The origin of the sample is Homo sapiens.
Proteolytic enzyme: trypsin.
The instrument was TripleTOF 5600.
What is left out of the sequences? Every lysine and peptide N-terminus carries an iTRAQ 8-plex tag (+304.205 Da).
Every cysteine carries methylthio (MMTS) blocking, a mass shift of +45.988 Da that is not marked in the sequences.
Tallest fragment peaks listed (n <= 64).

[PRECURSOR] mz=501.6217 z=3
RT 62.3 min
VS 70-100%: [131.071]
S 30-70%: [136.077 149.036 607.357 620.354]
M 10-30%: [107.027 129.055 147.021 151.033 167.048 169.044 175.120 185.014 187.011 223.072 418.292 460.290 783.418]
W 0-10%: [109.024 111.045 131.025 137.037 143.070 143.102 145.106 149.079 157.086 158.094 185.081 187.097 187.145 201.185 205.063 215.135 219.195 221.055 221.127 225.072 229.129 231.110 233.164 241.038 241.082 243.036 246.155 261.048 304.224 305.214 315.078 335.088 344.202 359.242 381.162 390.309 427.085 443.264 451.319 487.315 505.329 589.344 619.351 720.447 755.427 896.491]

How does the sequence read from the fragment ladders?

The precursor is at m/z 501.6217, its charge is 3+, and its neutral mass is 1501.843 Da.

y ions read from the C-terminal end; the starting point is water plus a proton (19.018):
y1 175.120: +156.102 = R
y2 246.155: +71.035 = A
y3 359.242: +113.087 = L/I
y4 460.290: +101.048 = T
y5 607.357: +147.067 = F
y6 720.447: +113.090 = L/I
How far from the last y ion to MH+? 782.40 = an open gap

b ladder, read from the N-terminal end, beginning with a proton (1.007):
b1 418.292: +417.285 = L/I with the terminal +304.21
b2 505.329: +87.037 = S
b3 620.354: +115.025 = D
b4 783.418: +163.064 = Y
b5 896.491: +113.073 = L/I

Matched to LSDYLFTLAR, 1501.845 Da calc. These steps cannot tell L from I.

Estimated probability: 99%
What each peak is: Imm-Y at 136.077, y1-NH3 at 158.094, y1 at 175.120, y2-NH3 at 229.129, y2 at 246.155, cleaved tag at 305.214, y3 at 359.242, a1 at 390.309, b1 at 418.292, y4-NH3 at 443.264, y4 at 460.290, b2-H2O at 487.315, b2 at 505.329, y5-H2O at 589.344, y5 at 607.357, b3 at 620.354, y6 at 720.447, a4 at 755.427, b4 at 783.418, b5 at 896.491